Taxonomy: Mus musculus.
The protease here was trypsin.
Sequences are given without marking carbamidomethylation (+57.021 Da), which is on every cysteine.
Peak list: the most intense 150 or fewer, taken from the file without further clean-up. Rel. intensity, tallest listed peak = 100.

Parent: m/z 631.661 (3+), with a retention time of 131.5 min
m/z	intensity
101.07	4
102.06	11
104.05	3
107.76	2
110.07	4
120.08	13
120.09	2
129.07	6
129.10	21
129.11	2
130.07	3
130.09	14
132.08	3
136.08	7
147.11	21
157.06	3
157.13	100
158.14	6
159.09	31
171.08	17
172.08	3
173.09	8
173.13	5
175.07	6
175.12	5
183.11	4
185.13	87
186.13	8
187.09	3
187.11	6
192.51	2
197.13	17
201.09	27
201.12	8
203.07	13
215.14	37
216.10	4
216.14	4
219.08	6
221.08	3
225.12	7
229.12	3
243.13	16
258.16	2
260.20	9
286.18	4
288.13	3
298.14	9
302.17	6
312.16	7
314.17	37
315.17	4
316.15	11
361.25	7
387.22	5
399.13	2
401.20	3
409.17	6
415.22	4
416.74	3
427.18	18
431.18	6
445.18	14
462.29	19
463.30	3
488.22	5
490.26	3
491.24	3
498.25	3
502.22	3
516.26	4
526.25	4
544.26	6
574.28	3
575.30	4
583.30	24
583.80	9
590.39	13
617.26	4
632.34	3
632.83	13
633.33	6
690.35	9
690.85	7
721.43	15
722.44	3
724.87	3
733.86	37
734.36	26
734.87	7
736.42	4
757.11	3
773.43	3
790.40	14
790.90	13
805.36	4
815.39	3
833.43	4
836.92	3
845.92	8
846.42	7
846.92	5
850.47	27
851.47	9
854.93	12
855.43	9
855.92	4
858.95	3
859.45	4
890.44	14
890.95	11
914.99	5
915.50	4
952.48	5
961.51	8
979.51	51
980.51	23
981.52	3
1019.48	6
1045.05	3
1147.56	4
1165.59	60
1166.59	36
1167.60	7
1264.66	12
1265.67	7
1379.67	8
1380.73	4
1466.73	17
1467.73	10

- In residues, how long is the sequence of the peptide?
  Length: 16 residues.

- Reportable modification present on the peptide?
  Nope.

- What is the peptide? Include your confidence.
  LAEISDVWEEMKTTLK
P(correct): 0.99

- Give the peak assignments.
  157.13 → a2
185.13 → b2
1165.59 → y9
979.51 → y8
314.17 → b3
733.86 → y12^2
215.14 → internal TL
1166.59 → y9 M+1
159.09 → W immonium
850.47 → y7
201.09 → internal AE
734.36 → y12^2 M+1
583.30 → y9^2
980.51 → y8 M+1
129.10 → y1-18
147.11 → y1
462.29 → y4
1466.73 → y12
197.13 → internal TL-18
243.13 → internal EI
721.43 → y6
890.44 → y15^2
130.09 → y1-17
790.40 → y13^2
590.39 → y5
203.07 → internal SD
790.90 → y13^2 M+1
854.93 → y14^2
1264.66 → y10
316.15 → internal ISD
890.95 → y15^2 M+1
102.06 → E immonium
1467.73 → y12 M+1
851.47 → y7 M+1
298.14 → internal ISD-18
855.43 → y14^2 M+1
260.20 → y2
690.35 → y11^2
583.80 → y9^2 M+1
201.12 → internal IS
961.51 → y8-18
173.09 → internal AE-28
845.92 → y14-18^2
186.13 → b2 M+1
361.25 → y3
1167.60 → y9 M+2
1265.67 → y10 M+1
225.12 → internal EI-18
846.42 → y14-18^2 M+1
690.85 → y11^2 M+1
158.14 → a2 M+1
175.07 → internal SD-28
846.92 → y14-18^2 M+2
173.13 → internal IS-28
488.22 → internal SDVW
216.14 → internal TL M+1
183.11 → internal IS-18
415.22 → internal ISDV
833.43 → y7-17
315.17 → b3 M+1
855.92 → y14^2 M+2
981.52 → y8 M+2
722.44 → y6 M+1
463.30 → y4 M+1
104.05 → M immonium
401.20 → internal AEIS
416.74 → y7-18^2
490.26 → y8^2

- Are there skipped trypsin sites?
  No cut occurred after K12, so the count is 1.

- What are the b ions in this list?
  b2 and b3.